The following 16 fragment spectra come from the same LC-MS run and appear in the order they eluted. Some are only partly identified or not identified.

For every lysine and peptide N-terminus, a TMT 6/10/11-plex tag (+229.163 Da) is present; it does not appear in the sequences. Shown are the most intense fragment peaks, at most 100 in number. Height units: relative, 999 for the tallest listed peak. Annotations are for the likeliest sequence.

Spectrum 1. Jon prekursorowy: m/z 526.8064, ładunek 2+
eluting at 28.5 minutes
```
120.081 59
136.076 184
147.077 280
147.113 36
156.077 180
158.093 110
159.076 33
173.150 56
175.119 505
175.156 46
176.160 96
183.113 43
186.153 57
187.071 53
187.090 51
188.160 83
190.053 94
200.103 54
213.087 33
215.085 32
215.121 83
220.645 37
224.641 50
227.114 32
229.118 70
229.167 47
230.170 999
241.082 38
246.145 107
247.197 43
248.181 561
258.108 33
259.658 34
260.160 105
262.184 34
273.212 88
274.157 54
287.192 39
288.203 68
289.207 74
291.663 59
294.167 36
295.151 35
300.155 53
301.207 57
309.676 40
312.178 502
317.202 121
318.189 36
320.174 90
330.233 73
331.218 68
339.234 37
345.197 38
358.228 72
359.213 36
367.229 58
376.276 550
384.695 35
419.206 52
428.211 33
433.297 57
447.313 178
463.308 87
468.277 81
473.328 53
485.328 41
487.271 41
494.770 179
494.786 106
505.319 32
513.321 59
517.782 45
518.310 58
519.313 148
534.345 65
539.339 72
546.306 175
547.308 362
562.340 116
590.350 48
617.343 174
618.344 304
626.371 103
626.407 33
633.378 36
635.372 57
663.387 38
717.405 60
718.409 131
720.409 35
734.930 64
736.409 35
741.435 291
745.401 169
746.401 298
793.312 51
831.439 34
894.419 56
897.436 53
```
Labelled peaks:
- 175.119: y1
- 312.178: y2
- 736.409: y6
- 317.202: b1
- 513.321: b3
- 626.407: b4
- 741.435: b5
- 158.093: y1-NH3
- 294.167: y2-H2O
- 295.151: y2-NH3
- 289.207: a1
- 485.328: a3
- 230.170: intact tag
Sequences that fit:
#1 SPVIDHR [very low]

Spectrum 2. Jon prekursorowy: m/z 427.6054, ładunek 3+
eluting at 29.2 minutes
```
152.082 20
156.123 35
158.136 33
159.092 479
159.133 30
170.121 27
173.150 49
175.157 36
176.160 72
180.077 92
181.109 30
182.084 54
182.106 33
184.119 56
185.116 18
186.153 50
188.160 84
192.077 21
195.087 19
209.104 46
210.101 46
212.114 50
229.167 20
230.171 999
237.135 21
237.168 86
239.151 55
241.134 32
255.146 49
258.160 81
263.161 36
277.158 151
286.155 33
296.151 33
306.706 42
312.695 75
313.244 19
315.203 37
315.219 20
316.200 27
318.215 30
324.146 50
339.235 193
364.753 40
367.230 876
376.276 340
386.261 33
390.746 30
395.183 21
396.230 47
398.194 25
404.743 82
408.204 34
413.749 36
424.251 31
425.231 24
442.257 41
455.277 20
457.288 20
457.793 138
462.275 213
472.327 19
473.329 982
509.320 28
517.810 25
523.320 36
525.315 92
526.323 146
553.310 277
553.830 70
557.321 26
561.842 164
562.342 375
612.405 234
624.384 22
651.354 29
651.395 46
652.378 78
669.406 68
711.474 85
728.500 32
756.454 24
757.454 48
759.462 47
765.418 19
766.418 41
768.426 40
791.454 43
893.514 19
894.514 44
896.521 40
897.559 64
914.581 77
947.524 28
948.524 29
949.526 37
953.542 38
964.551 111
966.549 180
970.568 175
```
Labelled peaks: none made
Sequences that fit: none found

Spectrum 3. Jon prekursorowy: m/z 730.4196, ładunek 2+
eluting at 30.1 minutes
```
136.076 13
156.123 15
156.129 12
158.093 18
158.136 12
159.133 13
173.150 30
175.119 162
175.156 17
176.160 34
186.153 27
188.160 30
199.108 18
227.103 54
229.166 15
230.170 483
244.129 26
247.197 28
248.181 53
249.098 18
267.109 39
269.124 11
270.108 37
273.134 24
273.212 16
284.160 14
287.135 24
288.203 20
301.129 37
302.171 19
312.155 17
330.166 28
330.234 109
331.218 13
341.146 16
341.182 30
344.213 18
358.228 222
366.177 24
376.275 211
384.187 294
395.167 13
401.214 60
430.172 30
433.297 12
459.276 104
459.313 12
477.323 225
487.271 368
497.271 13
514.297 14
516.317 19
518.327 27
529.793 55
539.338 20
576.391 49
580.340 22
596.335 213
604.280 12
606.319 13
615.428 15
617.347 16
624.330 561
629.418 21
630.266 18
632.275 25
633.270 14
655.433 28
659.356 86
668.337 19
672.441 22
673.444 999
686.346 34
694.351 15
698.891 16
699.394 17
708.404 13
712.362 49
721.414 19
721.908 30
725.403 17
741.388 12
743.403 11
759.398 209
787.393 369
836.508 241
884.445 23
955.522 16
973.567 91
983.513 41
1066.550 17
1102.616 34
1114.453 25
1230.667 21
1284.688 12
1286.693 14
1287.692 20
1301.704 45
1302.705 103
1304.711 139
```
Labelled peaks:
- 376.275: y1
- 477.323: y2
- 576.391: y3
- 673.444: y4
- 344.213: b1
- 787.393: b5
- 884.445: b6
- 983.513: b7
- 459.313: y2-H2O
- 655.433: y4-H2O
- 1066.550: b8-H2O
- 759.398: a5
- 955.522: a7
- 721.414: parent-H2O^2+
- 721.908: parent-NH3^2+
- 230.170: intact tag
Sequences that fit:
#1 NQNSNPVTK [low]

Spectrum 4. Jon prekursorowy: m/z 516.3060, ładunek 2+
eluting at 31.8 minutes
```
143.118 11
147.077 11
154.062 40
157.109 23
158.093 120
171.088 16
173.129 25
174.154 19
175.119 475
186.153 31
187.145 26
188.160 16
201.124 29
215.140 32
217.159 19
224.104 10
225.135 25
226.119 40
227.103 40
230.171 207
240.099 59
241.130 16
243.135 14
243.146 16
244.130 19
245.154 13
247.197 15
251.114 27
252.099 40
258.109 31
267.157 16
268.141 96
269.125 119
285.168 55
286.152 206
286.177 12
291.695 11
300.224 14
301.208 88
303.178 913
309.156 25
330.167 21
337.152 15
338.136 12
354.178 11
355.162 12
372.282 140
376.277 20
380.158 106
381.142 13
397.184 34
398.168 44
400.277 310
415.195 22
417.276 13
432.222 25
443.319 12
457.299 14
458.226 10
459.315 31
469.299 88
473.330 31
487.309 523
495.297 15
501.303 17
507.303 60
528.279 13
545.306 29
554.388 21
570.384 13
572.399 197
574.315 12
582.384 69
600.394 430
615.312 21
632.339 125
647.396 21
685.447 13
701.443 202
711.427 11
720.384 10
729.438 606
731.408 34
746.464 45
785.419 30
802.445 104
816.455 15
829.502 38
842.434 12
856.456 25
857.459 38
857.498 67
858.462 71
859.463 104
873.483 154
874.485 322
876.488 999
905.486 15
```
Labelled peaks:
- 175.119: y1
- 303.178: y2
- 432.222: y3
- 545.306: y4
- 632.339: y5
- 400.277: b2
- 487.309: b3
- 600.394: b4
- 729.438: b5
- 857.498: b6
- 157.109: y1-H2O
- 158.093: y1-NH3
- 285.168: y2-H2O
- 286.152: y2-NH3
- 415.195: y3-NH3
- 528.279: y4-NH3
- 615.312: y5-NH3
- 469.299: b3-H2O
- 582.384: b4-H2O
- 711.427: b5-H2O
- 372.282: a2
- 459.315: a3
- 572.399: a4
- 701.443: a5
- 829.502: a6
- 507.303: parent-H2O^2+
- 173.129: SL-CO internal
- 201.124: SL internal
- 215.140: LE-CO internal
- 240.099: EQ-H2O internal
- 243.135: LE internal
- 258.109: EQ internal
- 330.167: SLE internal
- 458.226: SLEQ internal
- 230.171: intact tag
Sequences that fit:
#1 VASLEQR [very low]
#2 AVSLEQR [very low]
The order of two neighbouring residues is in doubt.

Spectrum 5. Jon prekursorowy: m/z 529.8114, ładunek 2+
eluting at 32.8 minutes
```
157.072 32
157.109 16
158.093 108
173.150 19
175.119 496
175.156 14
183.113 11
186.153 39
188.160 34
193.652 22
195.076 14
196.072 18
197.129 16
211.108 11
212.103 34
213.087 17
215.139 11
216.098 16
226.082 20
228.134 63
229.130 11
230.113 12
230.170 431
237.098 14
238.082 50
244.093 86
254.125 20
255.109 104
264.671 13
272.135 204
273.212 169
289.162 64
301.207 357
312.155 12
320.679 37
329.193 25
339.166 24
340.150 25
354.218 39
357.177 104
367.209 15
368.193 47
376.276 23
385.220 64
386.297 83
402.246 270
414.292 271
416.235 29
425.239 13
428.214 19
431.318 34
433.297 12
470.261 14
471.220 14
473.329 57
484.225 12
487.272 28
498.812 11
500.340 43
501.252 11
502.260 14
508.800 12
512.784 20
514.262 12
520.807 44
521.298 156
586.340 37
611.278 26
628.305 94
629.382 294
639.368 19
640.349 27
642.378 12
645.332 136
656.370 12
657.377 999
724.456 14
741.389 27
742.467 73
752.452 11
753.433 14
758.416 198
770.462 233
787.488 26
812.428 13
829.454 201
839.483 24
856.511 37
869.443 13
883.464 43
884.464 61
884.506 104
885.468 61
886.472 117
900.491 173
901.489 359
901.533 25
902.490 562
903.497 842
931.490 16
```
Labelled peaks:
- 175.119: y1
- 289.162: y2
- 402.246: y3
- 645.332: y5
- 758.416: y6
- 301.207: b1
- 414.292: b2
- 657.377: b4
- 770.462: b5
- 884.506: b6
- 157.109: y1-H2O
- 158.093: y1-NH3
- 272.135: y2-NH3
- 385.220: y3-NH3
- 514.262: y4-NH3
- 628.305: y5-NH3
- 741.389: y6-NH3
- 639.368: b4-H2O
- 640.349: b4-NH3
- 752.452: b5-H2O
- 753.433: b5-NH3
- 273.212: a1
- 386.297: a2
- 500.340: a3
- 629.382: a4
- 742.467: a5
- 856.511: a6
- 520.807: parent-H2O^2+
- 521.298: parent-NH3^2+
- 216.098: NE-CO internal
- 226.082: NE-H2O internal
- 228.134: IN internal
- 244.093: NE internal
- 339.166: INE-H2O internal
- 357.177: INE internal
- 470.261: INEL internal
- 471.220: NELN internal
- 230.170: intact tag
Sequences that fit:
#1 AINELNR [low]

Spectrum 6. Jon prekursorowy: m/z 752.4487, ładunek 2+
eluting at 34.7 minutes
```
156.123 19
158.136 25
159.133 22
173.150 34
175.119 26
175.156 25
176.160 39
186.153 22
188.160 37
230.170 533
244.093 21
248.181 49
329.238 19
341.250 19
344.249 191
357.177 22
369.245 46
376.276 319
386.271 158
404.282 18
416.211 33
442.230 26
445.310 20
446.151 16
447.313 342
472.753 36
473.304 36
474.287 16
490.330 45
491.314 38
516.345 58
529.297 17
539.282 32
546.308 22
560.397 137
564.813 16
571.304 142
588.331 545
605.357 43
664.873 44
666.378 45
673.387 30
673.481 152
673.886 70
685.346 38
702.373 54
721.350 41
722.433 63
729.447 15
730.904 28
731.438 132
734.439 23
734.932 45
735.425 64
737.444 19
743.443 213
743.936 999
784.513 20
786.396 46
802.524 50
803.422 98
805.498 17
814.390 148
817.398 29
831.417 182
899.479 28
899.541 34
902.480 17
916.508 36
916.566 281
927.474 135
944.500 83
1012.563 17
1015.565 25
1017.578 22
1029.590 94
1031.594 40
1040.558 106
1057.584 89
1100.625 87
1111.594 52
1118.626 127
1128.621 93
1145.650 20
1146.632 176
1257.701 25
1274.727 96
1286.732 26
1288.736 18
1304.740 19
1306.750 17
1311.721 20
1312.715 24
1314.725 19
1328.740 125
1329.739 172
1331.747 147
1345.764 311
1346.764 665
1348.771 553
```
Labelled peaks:
- 376.276: y1
- 447.313: y2
- 560.397: y3
- 673.481: y4
- 802.524: y5
- 916.566: y6
- 1031.594: y7
- 1118.626: y8
- 386.271: b1
- 473.304: b2
- 588.331: b3
- 702.373: b4
- 831.417: b5
- 416.211: b5^2+
- 944.500: b6
- 472.753: b6^2+
- 1057.584: b7
- 529.297: b7^2+
- 1128.621: b8
- 564.813: b8^2+
- 784.513: y5-H2O
- 899.541: y6-NH3
- 1100.625: y8-H2O
- 571.304: b3-NH3
- 685.346: b4-NH3
- 814.390: b5-NH3
- 927.474: b6-NH3
- 1040.558: b7-NH3
- 1111.594: b8-NH3
- 445.310: a2
- 803.422: a5
- 916.508: a6
- 1029.590: a7
- 743.443: parent-H2O^2+
- 743.936: parent-NH3^2+
- 244.093: NE internal
- 357.177: NEL internal
- 446.151: SDNE internal
- 230.170: intact tag
Sequences that fit:
#1 RSDNELIAK [high]

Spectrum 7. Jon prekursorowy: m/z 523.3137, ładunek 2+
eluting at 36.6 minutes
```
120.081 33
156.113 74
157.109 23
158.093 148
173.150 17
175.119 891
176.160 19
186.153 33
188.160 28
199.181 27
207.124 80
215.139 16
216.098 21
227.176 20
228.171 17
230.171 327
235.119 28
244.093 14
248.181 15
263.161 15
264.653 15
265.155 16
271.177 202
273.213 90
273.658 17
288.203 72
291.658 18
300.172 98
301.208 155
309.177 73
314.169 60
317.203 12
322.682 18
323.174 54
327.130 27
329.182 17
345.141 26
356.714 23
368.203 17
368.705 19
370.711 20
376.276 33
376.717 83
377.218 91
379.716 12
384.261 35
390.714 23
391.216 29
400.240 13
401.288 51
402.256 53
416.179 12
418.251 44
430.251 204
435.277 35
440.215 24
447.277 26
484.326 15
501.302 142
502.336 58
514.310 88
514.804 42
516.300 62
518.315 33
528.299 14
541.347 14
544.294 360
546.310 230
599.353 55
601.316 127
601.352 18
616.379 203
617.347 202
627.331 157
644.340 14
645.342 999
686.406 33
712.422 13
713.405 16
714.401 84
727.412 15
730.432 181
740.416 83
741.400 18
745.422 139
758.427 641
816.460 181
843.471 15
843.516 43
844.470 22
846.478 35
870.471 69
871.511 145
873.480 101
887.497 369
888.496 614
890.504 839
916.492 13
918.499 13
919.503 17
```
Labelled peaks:
- 175.119: y1
- 288.203: y2
- 401.288: y3
- 502.336: y4
- 616.379: y5
- 745.422: y6
- 301.208: b1
- 430.251: b2
- 544.294: b3
- 645.342: b4
- 758.427: b5
- 871.511: b6
- 157.109: y1-H2O
- 158.093: y1-NH3
- 271.177: y2-NH3
- 384.261: y3-NH3
- 484.326: y4-H2O
- 599.353: y5-NH3
- 727.412: y6-H2O
- 627.331: b4-H2O
- 740.416: b5-H2O
- 741.400: b5-NH3
- 273.213: a1
- 402.256: a2
- 516.300: a3
- 617.347: a4
- 730.432: a5
- 843.516: a6
- 514.310: parent-H2O^2+
- 514.804: parent-NH3^2+
- 199.181: LL-CO internal
- 215.139: TL internal
- 216.098: NT internal
- 227.176: LL internal
- 244.093: EN internal
- 327.130: ENT-H2O internal
- 329.182: NTL internal
- 345.141: ENT internal
- 230.171: intact tag
Sequences that fit:
#1 AENTLLR [fairly high]

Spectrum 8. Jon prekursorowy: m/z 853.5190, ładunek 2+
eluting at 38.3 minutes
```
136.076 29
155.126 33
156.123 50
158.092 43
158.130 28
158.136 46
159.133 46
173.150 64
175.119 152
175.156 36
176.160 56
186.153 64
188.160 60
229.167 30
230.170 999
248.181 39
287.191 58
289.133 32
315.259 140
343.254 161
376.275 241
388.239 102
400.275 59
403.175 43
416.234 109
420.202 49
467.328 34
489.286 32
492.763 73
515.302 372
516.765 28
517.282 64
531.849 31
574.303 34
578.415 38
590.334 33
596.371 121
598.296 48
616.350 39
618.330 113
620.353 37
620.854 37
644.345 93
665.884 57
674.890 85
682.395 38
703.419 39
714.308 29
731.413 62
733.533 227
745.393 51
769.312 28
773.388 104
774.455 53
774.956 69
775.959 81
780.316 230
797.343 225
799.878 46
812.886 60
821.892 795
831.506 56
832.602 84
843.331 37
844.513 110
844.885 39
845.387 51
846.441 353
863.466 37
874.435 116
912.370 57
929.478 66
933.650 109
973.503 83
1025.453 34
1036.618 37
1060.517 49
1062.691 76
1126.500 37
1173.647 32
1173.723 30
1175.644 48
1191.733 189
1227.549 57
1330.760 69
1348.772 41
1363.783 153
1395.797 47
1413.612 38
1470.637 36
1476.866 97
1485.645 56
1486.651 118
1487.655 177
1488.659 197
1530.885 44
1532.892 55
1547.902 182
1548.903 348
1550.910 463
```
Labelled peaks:
- 376.275: y1
- 733.533: y2
- 1191.733: y6
- 596.371: y6^2+
- 287.191: b1
- 515.302: b3
- 616.350: b4
- 745.393: b5
- 973.503: b7
- 1330.760: b8
- 665.884: b8^2+
- 1173.723: y6-H2O
- 844.513: parent-H2O^2+
- 230.170: intact tag
Sequences that fit:
#1 GDLTEVEKK [low]
#2 GDLTEEVKK [very low]
#3 GLDTEVEKK [very low]
The order of two neighbouring residues is in doubt.

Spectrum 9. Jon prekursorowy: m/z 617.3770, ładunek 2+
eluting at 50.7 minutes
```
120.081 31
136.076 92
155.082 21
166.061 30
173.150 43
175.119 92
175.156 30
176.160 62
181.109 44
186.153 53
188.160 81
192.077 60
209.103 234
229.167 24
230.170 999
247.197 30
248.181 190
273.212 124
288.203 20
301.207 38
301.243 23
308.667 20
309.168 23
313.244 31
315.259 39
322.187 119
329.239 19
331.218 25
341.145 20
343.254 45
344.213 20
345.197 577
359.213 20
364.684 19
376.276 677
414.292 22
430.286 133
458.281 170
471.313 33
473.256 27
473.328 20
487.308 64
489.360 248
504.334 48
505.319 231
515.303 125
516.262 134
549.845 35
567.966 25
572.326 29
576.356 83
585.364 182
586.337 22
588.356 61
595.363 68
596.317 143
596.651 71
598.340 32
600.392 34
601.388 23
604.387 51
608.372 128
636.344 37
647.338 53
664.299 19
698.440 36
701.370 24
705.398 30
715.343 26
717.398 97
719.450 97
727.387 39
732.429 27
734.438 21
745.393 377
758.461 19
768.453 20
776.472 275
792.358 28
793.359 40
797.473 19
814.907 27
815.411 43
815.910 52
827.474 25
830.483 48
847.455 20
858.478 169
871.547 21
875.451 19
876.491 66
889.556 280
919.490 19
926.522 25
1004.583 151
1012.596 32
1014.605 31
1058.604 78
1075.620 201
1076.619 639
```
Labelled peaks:
- 376.276: y1
- 489.360: y2
- 719.450: y4
- 776.472: y5
- 889.556: y6
- 345.197: b1
- 458.281: b2
- 515.303: b3
- 745.393: b5
- 858.478: b6
- 600.392: y3-H2O
- 758.461: y5-H2O
- 871.547: y6-H2O
- 598.340: b4-H2O
- 727.387: b5-H2O
- 430.286: a2
- 487.308: a3
- 717.398: a5
- 830.483: a6
- 608.372: parent-H2O^2+
- 230.170: intact tag
Sequences that fit:
#1 DLGTELK [low]

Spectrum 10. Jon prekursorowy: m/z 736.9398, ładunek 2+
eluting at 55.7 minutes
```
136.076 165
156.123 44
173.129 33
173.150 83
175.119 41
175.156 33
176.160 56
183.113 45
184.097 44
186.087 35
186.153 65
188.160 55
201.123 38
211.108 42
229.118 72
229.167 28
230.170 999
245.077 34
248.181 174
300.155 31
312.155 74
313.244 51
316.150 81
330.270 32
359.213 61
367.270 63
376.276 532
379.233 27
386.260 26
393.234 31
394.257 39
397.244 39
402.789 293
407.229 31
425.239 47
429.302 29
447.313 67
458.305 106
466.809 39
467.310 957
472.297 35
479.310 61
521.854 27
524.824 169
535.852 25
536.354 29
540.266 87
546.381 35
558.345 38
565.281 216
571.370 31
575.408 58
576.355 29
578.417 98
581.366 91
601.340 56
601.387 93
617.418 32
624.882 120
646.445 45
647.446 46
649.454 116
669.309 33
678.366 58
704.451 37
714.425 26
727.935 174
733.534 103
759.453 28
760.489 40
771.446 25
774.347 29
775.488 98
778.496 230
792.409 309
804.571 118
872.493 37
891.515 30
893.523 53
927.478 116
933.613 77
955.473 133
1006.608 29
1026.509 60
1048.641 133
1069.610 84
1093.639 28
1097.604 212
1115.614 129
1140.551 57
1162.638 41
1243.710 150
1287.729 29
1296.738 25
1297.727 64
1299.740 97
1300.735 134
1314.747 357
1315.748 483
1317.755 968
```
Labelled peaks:
- 376.276: y1
- 601.387: y3
- 759.453: y5
- 359.213: b1
- 472.297: b2
- 601.340: b3
- 714.425: b4
- 771.446: b5
- 872.493: b6
- 1097.604: b8
- 1069.610: a8
- 727.935: parent-H2O^2+
- 230.170: intact tag
Sequences that fit:
#1 EIELGTPQK [medium]

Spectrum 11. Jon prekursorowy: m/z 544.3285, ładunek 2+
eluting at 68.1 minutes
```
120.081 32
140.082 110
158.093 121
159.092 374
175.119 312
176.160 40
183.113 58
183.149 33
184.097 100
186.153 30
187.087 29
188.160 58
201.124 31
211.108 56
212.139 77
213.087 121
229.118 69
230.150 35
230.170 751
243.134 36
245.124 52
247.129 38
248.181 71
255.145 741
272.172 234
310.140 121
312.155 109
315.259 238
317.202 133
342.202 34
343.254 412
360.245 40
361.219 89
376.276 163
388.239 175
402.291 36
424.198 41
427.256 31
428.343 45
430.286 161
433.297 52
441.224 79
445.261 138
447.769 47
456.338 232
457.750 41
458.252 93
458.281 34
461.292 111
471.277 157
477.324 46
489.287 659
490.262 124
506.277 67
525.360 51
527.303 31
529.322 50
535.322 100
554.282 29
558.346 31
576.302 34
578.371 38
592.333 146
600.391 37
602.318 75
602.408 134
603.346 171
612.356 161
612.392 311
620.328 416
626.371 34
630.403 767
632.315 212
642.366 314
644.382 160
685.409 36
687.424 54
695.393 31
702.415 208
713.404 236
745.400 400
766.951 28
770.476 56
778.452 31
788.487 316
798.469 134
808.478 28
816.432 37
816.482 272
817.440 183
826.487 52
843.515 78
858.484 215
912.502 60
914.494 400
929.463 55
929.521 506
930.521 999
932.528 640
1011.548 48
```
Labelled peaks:
- 175.119: y1
- 272.172: y2
- 458.252: y3
- 632.315: y5
- 745.400: y6
- 343.254: b1
- 456.338: b2
- 630.403: b4
- 816.482: b5
- 158.093: y1-NH3
- 255.145: y2-NH3
- 441.224: y3-NH3
- 525.360: b3-H2O
- 612.392: b4-H2O
- 798.469: b5-H2O
- 315.259: a1
- 428.343: a2
- 602.408: a4
- 788.487: a5
- 535.322: parent-H2O^2+
- 159.092: immonium W
- 230.170: intact tag
Sequences that fit:
#1 LISSWPR [medium]

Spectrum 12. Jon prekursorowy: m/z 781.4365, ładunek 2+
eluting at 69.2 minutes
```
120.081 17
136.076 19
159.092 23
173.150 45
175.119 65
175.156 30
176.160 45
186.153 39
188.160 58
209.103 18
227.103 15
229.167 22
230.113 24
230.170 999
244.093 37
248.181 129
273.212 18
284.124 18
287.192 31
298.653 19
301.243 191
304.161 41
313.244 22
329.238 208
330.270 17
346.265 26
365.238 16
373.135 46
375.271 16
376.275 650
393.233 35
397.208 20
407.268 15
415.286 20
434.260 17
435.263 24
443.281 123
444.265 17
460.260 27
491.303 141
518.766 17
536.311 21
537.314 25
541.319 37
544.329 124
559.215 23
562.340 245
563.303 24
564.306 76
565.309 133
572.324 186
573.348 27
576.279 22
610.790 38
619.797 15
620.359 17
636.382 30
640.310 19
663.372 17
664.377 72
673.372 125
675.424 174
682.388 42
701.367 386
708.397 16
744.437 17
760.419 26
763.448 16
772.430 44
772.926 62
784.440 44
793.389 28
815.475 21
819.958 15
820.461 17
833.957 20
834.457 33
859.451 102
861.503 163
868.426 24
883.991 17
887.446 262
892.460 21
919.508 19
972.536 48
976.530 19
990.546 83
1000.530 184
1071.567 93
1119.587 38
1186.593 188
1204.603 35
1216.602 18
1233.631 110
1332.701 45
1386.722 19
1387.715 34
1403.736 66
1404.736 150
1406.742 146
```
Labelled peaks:
- 376.275: y1
- 491.303: y2
- 562.340: y3
- 675.424: y4
- 861.503: y5
- 976.530: y6
- 701.367: b4
- 887.446: b5
- 1000.530: b6
- 1071.567: b7
- 1186.593: b8
- 544.329: y3-H2O
- 673.372: a4
- 859.451: a5
- 972.536: a6
- 772.430: parent-H2O^2+
- 772.926: parent-NH3^2+
- 159.092: immonium W
- 230.170: intact tag
Sequences that fit:
#1 EINDWIADK [fairly high]

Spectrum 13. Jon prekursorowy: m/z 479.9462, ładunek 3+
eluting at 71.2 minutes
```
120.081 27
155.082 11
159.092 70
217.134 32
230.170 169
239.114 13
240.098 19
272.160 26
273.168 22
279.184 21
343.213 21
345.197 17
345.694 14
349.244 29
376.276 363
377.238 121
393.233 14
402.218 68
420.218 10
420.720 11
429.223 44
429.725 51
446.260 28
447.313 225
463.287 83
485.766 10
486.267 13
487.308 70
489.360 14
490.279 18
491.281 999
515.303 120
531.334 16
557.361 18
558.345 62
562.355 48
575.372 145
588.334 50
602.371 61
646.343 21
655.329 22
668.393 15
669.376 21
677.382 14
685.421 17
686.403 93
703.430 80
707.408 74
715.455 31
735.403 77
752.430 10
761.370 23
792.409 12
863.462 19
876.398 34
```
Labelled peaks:
- 376.276: y1
- 447.313: y2
- 575.372: y3
- 703.430: y4
- 377.238: b1
- 491.281: b2
- 588.334: b3
- 735.403: b4
- 863.462: b5
- 557.361: y3-H2O
- 558.345: y3-NH3
- 685.421: y4-H2O
- 686.403: y4-NH3
- 349.244: a1
- 463.287: a2
- 707.408: a4
- 120.081: immonium F
- 230.170: intact tag
Sequences that fit:
#1 FNPFQQAK [high]

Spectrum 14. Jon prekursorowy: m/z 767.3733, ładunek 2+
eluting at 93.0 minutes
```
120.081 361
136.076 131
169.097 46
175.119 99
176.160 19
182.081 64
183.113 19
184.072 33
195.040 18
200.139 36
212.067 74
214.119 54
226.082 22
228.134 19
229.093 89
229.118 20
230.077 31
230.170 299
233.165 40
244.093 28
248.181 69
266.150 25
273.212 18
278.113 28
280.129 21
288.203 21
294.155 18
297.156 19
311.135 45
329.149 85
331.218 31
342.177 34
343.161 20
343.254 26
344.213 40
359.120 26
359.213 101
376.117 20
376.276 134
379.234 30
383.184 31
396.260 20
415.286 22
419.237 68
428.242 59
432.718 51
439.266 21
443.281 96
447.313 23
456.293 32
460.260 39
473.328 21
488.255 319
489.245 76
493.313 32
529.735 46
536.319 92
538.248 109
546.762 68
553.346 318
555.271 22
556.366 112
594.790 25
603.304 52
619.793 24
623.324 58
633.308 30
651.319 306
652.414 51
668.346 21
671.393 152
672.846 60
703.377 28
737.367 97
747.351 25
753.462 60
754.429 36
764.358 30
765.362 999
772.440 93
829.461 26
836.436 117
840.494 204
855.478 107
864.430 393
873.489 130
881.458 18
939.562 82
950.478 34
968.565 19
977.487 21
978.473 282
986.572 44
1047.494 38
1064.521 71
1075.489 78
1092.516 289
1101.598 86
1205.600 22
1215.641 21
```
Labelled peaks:
- 182.081: y1
- 329.149: y2
- 359.213: b1
- 488.255: b2
- 651.319: b3
- 765.362: b4
- 864.430: b5
- 978.473: b6
- 1092.516: b7
- 1205.600: b8
- 633.308: b3-H2O
- 747.351: b4-H2O
- 1075.489: b7-NH3
- 331.218: a1
- 460.260: a2
- 623.324: a3
- 737.367: a4
- 836.436: a5
- 950.478: a6
- 1064.521: a7
- 200.139: NL-CO internal
- 214.119: NV internal
- 228.134: NL internal
- 229.093: NN internal
- 278.113: YN internal
- 342.177: NNL internal
- 489.245: NNLF internal
- 120.081: immonium F
- 136.076: immonium Y
- 230.170: intact tag
Sequences that fit:
#1 EEYNVNNLFY [high]

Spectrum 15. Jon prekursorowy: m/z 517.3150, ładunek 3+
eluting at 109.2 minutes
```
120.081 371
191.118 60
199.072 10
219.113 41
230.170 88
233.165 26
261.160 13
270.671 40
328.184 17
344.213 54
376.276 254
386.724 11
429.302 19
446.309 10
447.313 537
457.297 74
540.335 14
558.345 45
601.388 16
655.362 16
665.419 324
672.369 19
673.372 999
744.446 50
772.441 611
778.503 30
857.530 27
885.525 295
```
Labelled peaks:
- 376.276: y1
- 447.313: y2
- 665.419: y4
- 778.503: y5
- 344.213: b1
- 457.297: b2
- 558.345: b3
- 673.372: b4
- 772.441: b5
- 885.525: b6
- 540.335: b3-H2O
- 655.362: b4-H2O
- 429.302: a2
- 744.446: a5
- 857.530: a6
- 191.118: FA-CO internal
- 219.113: FA internal
- 233.165: LF-CO internal
- 261.160: LF internal
- 328.184: DVL internal
- 120.081: immonium F
- 230.170: intact tag
Sequences that fit:
#1 NLTDVLFAAK [fairly high]

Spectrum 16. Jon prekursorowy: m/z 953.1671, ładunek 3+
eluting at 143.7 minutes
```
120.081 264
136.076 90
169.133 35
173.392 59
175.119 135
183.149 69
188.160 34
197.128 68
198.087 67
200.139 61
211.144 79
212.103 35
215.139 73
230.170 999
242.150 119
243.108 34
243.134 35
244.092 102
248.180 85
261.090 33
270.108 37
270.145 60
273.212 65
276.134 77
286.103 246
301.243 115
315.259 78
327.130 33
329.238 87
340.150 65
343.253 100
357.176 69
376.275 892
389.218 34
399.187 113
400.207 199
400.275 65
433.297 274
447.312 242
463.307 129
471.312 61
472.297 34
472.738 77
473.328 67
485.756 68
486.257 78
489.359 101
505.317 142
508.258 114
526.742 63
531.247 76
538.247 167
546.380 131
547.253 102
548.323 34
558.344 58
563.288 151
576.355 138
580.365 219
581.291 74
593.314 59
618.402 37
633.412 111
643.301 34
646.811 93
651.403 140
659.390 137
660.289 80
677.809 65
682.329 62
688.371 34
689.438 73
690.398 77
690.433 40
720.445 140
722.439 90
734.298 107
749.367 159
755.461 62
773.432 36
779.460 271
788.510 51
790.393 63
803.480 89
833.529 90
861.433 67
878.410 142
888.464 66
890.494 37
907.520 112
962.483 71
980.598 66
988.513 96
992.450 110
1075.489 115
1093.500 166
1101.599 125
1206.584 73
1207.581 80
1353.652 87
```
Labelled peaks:
- 376.275: y1
- 433.297: y2
- 580.365: y3
- 651.403: y4
- 722.439: y5
- 779.460: y6
- 907.520: y7
- 563.288: b3
- 749.367: b4
- 878.410: b5
- 992.450: b6
- 1093.500: b7
- 1206.584: b8
- 1353.652: b9
- 890.494: y7-NH3
- 1075.489: b7-H2O
- 276.134: AFG internal
- 357.176: LEN internal
- 389.218: LFQ internal
- 120.081: immonium F
- 230.170: intact tag
- 1207.581: b8 13C
Sequences that fit:
#1 MMAWENTLFQLENLQGAAFGK [high]

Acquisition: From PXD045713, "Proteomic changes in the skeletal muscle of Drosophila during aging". Sample origin: Drosophila melanogaster. Conditions of this sample: run type: fraction series; strain: w1118; material: thorax (skeletal muscle), male; mixed conditions: age 1 week and 8 weeks; fraction: 13. Cleavage enzyme: trypsin. Acquisition details: instrument Orbitrap Fusion, fragmentation HCD.